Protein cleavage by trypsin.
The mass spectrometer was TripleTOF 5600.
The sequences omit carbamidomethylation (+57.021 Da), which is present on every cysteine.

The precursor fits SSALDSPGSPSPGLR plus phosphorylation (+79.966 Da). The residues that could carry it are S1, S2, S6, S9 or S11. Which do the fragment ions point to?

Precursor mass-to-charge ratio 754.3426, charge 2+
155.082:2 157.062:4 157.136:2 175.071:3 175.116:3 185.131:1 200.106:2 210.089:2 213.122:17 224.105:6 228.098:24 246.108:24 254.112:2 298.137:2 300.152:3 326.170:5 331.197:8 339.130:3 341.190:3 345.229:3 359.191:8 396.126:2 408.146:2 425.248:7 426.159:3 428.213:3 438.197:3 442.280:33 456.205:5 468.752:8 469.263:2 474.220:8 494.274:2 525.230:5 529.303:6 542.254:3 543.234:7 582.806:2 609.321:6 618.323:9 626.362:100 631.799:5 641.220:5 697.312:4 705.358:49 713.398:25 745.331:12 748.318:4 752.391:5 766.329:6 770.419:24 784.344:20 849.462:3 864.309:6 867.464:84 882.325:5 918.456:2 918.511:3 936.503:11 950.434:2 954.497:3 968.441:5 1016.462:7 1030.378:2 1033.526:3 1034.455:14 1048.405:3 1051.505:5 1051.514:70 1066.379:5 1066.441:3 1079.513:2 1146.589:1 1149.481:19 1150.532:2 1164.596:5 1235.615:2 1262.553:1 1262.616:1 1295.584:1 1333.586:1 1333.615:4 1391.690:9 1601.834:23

Site = S6; peptide = SSALDS[+79.9663]PGSPSPGLR. When tested against y7 at 713.398, y8 at 770.419 and y9 at 867.464, the placement at S6 holds and the placement at S9 does not. The assignment to S6 agrees with b3 at 246.108, y10 at 1034.455 and y11 at 1149.481, while the assignment to S2 does not. Putting the modification on S6 matches b3 at 246.108, y10 at 1034.455 and y11 at 1149.481; putting it on S1 does not.

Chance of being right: 0.99
Matched peaks:
175.116 → y1
345.229 → y3
442.280 → y4
529.303 → y5
626.362 → y6
713.398 → y7
770.419 → y8
867.464 → y9
1034.455 → y10
1149.481 → y11
1262.553 → y12
631.799 → y12^2+
1333.615 → y13
175.071 → b2
246.108 → b3
359.191 → b4
474.220 → b5
641.220 → b6
882.325 → b9
1333.586 → b14
425.248 → y4-NH3
752.391 → y8-H2O
849.462 → y9-H2O
936.503 → y10-H3PO4
1016.462 → y10-H2O
468.752 → y10-H3PO4^2+
1051.514 → y11-H3PO4
1164.596 → y12-H3PO4
582.806 → y12-H3PO4^2+
1235.615 → y13-H3PO4
618.323 → y13-H3PO4^2+
157.062 → b2-H2O
228.098 → b3-H2O
456.205 → b5-H2O
543.234 → b6-H3PO4
697.312 → b8-H3PO4
784.344 → b9-H3PO4
864.309 → b9-H2O
968.441 → b11-H3PO4
1048.405 → b11-H2O
331.197 → a4
705.358 → p-H3PO4^2+
745.331 → p-H2O^2+
155.082 → PG internal